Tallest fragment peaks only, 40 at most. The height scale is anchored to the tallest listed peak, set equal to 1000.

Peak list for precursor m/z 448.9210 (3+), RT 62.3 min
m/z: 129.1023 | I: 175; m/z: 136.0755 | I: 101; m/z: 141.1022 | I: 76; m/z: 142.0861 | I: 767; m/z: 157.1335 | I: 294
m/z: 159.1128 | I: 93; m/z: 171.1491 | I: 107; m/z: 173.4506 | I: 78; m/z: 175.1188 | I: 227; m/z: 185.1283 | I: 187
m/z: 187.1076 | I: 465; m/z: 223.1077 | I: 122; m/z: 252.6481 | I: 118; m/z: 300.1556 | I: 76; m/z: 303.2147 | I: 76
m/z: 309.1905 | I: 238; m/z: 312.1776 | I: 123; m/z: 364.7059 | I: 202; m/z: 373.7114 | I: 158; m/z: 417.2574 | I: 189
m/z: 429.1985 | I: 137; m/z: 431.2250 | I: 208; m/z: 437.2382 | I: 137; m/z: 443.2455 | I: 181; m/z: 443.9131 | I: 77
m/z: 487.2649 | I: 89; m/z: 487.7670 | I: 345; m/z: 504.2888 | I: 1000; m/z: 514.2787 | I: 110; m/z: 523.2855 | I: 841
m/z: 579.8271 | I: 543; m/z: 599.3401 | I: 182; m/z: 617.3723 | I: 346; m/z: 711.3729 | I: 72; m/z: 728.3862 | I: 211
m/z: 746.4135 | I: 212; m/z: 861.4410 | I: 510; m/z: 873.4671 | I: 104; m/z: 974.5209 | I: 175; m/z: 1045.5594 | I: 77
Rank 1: K(+58.01)IALDELSNKR, 0.75
Peak labels:
m/z: 129.1023 | I: 175 "?"; m/z: 136.0755 | I: 101 "?"; m/z: 141.1022 | I: 76 "?"; m/z: 142.0861 | I: 767 "b2-NH3++"; m/z: 157.1335 | I: 294 "internal-IA-CO"
m/z: 159.1128 | I: 93 "a1"; m/z: 171.1491 | I: 107 "?"; m/z: 173.4506 | I: 78 "?"; m/z: 175.1188 | I: 227 "y1"; m/z: 185.1283 | I: 187 "internal-IA"
m/z: 187.1076 | I: 465 "?"; m/z: 223.1077 | I: 122 "?"; m/z: 252.6481 | I: 118 "y4++"; m/z: 300.1556 | I: 76 "internal-ALD"; m/z: 303.2147 | I: 76 "y2"
m/z: 309.1905 | I: 238 "y5++"; m/z: 312.1776 | I: 123 "?"; m/z: 364.7059 | I: 202 "y6-H2O++"; m/z: 373.7114 | I: 158 "y6++"; m/z: 417.2574 | I: 189 "y3"
m/z: 429.1985 | I: 137 "internal-ALDE"; m/z: 431.2250 | I: 208 "y7++"; m/z: 437.2382 | I: 137 "?"; m/z: 443.2455 | I: 181 "parent-NH3+++"; m/z: 443.9131 | I: 77 "?"
m/z: 487.2649 | I: 89 "y4-NH3"; m/z: 487.7670 | I: 345 "y8++"; m/z: 504.2888 | I: 1000 "y4"; m/z: 514.2787 | I: 110 "y9-H2O++"; m/z: 523.2855 | I: 841 "y9++"
m/z: 579.8271 | I: 543 "y10++"; m/z: 599.3401 | I: 182 "b5"; m/z: 617.3723 | I: 346 "y5"; m/z: 711.3729 | I: 72 "?"; m/z: 728.3862 | I: 211 "b6"
m/z: 746.4135 | I: 212 "y6"; m/z: 861.4410 | I: 510 "y7"; m/z: 873.4671 | I: 104 "?"; m/z: 974.5209 | I: 175 "y8"; m/z: 1045.5594 | I: 77 "y9"

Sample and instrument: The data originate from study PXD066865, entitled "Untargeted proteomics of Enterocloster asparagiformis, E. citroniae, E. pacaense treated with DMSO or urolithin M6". Recorded for this sample: material: cell lysate; treatment: vehicle (DMSO); time: 4 h. The digesting enzyme was trypsin. Instrument: Orbitrap Fusion.